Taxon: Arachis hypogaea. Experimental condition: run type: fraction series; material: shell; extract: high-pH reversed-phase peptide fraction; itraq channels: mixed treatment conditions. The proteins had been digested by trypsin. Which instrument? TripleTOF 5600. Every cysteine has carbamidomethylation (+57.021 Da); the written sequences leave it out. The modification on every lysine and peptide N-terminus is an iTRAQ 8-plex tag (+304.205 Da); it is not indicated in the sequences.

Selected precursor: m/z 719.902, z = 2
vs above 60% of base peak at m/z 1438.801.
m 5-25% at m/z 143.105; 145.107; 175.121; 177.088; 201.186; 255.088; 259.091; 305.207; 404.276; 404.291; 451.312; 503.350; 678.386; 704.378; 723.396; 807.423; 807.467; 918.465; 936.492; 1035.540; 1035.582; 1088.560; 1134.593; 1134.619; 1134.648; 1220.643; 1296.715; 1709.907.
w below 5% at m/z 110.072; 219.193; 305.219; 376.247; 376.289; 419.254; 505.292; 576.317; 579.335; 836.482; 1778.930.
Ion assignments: y1 (175.12) | a1 (376.29) | b1 (404.28) | b2 (503.35) | y5 (579.34) | y6 (678.39) | y7 (807.42) | y8-H2O (918.47) | y8 (936.49) | y9 (1035.54)
Putative IDs:
1. VVEEVSGFLR | firm, 99%
Modified residues: only the fixed ones
Chemical formula: C58[13C]7H107N16[15N]O19
Share of listed intensity explained: 23%
Measured neutral mass: 1437.789 Da